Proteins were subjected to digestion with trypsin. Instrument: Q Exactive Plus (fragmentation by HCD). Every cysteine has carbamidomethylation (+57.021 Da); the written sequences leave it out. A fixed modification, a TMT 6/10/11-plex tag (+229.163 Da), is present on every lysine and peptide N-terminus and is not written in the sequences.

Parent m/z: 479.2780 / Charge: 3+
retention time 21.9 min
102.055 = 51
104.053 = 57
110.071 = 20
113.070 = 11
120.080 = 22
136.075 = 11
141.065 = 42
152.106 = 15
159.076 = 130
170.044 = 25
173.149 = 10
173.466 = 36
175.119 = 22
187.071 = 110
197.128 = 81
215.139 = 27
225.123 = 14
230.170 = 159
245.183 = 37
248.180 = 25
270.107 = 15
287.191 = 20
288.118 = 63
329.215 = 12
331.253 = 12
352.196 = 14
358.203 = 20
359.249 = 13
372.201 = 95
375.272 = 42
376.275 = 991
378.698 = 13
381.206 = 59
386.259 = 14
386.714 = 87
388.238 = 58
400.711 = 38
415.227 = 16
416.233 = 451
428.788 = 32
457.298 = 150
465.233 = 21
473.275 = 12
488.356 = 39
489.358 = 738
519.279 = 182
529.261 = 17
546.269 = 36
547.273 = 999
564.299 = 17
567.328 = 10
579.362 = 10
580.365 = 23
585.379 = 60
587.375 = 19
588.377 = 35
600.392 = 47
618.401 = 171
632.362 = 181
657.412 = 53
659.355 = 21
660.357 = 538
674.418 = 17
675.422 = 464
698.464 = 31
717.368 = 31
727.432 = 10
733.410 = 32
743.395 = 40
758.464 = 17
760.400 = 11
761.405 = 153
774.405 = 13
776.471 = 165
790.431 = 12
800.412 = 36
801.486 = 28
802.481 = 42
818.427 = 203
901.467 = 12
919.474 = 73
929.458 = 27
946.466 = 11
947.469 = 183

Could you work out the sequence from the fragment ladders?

Precursor m/z = 479.2780, charge = 3+, neutral mass = 1434.812 Da.

y series | from C-terminus | start H2O + H+ (19.018):
y1 376.275: +357.257 = K(+229.16)
y2 489.358: +113.083 = L/I
y3 618.401: +129.043 = E
y4 675.422: +57.021 = G
y5 776.471: +101.049 = T
What remains between the final y ion and the whole peptide (MH+)? 659.35 = a stretch of undetermined residues

b series (read from the N-terminus; start 1.007, a proton):
b1 287.191: +286.184 = G with the terminal +229.16
b2 416.233: +129.042 = E
b3 547.273: +131.040 = M
b4 660.357: +113.084 = L/I
b5 761.405: +101.048 = T
b6 818.427: +57.022 = G
b7 947.469: +129.042 = E
Step from the last b ion to MH+ less water: 470.34 = a gap (could be K(+229.16) + L/I, in either order)

The match is the peptide GEMLTGELK. Its calculated mass is 1434.816 Da. The steps do not tell L from I, so the letters chosen there are not shown by the ladders.

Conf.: 99%
Peaks accounted for: [(376.275, "y(1)"), (489.358, "y(2)"), (245.183, "y(2)^2"), (618.401, "y(3)"), (675.422, "y(4)"), (776.471, "y(5)"), (287.191, "b(1)"), (416.233, "b(2)"), (547.273, "b(3)"), (660.357, "b(4)"), (761.405, "b(5)"), (818.427, "b(6)"), (947.469, "b(7)"), (359.249, "y(1)-NH3"), (600.392, "y(3)-H2O"), (657.412, "y(4)-H2O"), (758.464, "y(5)-H2O"), (529.261, "b(3)-H2O"), (743.395, "b(5)-H2O"), (800.412, "b(6)-H2O"), (929.458, "b(7)-H2O"), (388.238, "a(2)"), (519.279, "a(3)"), (632.362, "a(4)"), (733.410, "a(5)"), (790.431, "a(6)"), (919.474, "a(7)"), (473.275, "parent-H2O^3"), (141.065, "internal TG-H2O"), (159.076, "internal TG"), (187.071, "internal GE"), (197.128, "internal LT-H2O"), (215.139, "internal LT"), (270.107, "internal TGE-H2O"), (288.118, "internal TGE"), (102.055, "imm E"), (104.053, "imm M"), (230.170, "intact tag")]